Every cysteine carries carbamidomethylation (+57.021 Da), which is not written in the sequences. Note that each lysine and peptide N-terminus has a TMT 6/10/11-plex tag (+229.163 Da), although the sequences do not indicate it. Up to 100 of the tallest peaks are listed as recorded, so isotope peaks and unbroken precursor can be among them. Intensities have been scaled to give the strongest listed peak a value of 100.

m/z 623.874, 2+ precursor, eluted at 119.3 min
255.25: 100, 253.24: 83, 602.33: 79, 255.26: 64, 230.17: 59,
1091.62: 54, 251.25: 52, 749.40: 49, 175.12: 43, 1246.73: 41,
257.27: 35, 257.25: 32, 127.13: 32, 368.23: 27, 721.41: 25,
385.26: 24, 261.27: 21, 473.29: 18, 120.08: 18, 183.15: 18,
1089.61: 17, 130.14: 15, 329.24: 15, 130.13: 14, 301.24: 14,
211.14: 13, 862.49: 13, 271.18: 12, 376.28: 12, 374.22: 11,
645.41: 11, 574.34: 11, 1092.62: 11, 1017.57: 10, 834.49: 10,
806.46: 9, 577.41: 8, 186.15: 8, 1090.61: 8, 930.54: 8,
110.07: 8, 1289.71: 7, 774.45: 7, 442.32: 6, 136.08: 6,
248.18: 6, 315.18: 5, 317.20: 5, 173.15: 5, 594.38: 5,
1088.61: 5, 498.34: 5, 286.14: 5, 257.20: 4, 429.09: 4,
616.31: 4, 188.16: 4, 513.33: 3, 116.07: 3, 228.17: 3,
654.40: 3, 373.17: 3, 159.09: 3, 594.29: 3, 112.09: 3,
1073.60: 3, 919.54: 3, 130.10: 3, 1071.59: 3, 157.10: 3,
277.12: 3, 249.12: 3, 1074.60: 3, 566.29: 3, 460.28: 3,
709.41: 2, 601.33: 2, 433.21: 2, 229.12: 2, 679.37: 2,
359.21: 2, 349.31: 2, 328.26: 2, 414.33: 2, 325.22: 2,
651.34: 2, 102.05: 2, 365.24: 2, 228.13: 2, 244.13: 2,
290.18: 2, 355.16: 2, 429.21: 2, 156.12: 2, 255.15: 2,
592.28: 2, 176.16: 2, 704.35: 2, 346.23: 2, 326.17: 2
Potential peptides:
1. SGVEFIPLR | very high
Modifications: only the fixed ones; Elemental formula: C55[13C]4H96N13[15N]O15; Matched intensity: 42%; Backbone bonds with an ion: 7 of 8; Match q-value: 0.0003; From protein: Delta(24)-sterol reductase (A0A3Q2E8B8); Position in protein: 216-224; Species: Cyprinodon variegatus; Neutral mass: 1245.733 Da
Peak annotations: 102.05 immonium E, 112.09 immonium R-NH3, 120.08 immonium F, 127.13 reporter, 130.13 reporter, 130.14 reporter, 175.12 y1, 230.17 tag ion, 271.18 y2-NH3, 286.14 int. GVE, 317.20 b1, 346.23 a2, 368.23 y3-NH3, 374.22 b2, 385.26 y3, 433.21 int. GVEF, 473.29 b3, 498.34 y4, 574.34 a4, 602.33 b4, 645.41 y5, 721.41 a5, 749.40 b5, 774.45 y6, 834.49 a6, 862.49 b6, 930.54 y8, 1246.73 prec
Probable co-eluting peptide: VLPDAFK/2 at m/z 624.39, with 376.28 y1, 442.32 b2, 594.38 y3, 654.40 b4, 709.41 y4, 806.46 y5, 919.54 y6

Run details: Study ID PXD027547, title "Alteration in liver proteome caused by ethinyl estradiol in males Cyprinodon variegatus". Organism: Cyprinodon variegatus. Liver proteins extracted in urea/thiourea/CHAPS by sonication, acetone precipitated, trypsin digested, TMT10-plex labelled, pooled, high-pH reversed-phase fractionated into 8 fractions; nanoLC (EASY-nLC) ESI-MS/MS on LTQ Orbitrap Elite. Recorded for this sample: run type: fraction series; material: liver; sex: male; TMT mix: 5 ethinyl estradiol 100 ng/L pools and 5 solvent control (DMSO) pools; time: 7 days exposure. Digestion was done with trypsin. Spectrometer: LTQ Orbitrap Elite.